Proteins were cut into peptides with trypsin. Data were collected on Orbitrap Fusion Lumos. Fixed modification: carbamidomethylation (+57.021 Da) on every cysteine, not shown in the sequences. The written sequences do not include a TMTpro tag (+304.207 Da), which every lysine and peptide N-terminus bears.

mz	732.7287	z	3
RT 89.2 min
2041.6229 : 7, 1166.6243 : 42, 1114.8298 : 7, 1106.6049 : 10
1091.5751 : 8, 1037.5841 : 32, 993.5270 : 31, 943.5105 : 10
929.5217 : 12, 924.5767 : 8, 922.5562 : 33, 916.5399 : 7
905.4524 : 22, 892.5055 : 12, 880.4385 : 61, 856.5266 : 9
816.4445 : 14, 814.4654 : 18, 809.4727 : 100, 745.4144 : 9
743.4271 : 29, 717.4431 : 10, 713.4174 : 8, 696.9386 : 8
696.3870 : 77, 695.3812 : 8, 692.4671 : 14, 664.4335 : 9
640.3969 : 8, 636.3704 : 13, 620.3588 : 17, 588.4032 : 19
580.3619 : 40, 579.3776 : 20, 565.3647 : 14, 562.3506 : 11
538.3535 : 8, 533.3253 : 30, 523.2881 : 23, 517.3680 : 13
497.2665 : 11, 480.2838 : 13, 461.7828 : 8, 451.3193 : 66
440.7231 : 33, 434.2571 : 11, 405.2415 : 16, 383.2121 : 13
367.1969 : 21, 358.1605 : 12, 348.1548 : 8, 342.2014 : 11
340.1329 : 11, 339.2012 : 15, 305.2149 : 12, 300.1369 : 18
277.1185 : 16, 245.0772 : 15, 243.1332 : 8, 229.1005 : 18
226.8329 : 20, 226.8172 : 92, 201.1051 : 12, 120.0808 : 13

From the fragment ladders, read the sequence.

The precursor's neutral mass is 2195.164 Da, given m/z 732.7287 and charge 3+.

The y ladder begins at 19.018 (water plus a proton) and is read from the C-terminus:
y1 451.3193: +432.3015 = K(+304.21)
y2 580.3619: +129.0426 = E
y3 743.4271: +163.0652 = Y
y4 814.4654: +71.0383 = A
y5 943.5105: +129.0451 = E
Intact peptide (MH+) less the final y ion: 1252.66 = a stretch of undetermined residues

b series, N-terminal residue first, counted from a proton (1.007):
b2 523.2881: +522.2808 = a gap (could be A + M(+15.99), or M + S, after taking off the terminal +304.21, in either order)
b3 636.3704: +113.0823 = L/I
b5 880.4385: +244.0681 = a gap (could be D + E, in either order)
b6 993.5270: +113.0885 = L/I
b7 1106.6049: +113.0779 = L/I

Between the cleavages of b 1106.6049 and y 943.5105, by the precursor mass: 147.06 = F

Putting the steps together: <522.2808>L<244.0681>LLFEAYEK. This is not a full sequence. L stands for leucine or isoleucine, which have the same mass.

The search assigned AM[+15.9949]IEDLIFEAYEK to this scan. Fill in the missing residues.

[+304.2071]-AM[+15.9949] accounts for the 522.2808 gap (calc. 522.280).
ED accounts for the 244.0681 gap (calc. 244.070).
Whole peptide: calculated 2195.168 Da, measured 2195.164.

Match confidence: 99%
What each peak is: 451.3193 y1 | 880.4385 b5 | 580.3619 y2 | 993.5270 b6 | 743.4271 y3 | 523.2881 b2 | 814.4654 y4 | 816.4445 b5-CH4SO | 120.0808 F immonium | 636.3704 b3 | 358.1605 internal-IED | 305.2149 intact tag | 929.5217 b6-CH4SO | 342.2014 internal-DLI | 562.3506 y2-H2O | 1106.6049 b7 | 943.5105 y5 | 348.1548 internal-FEA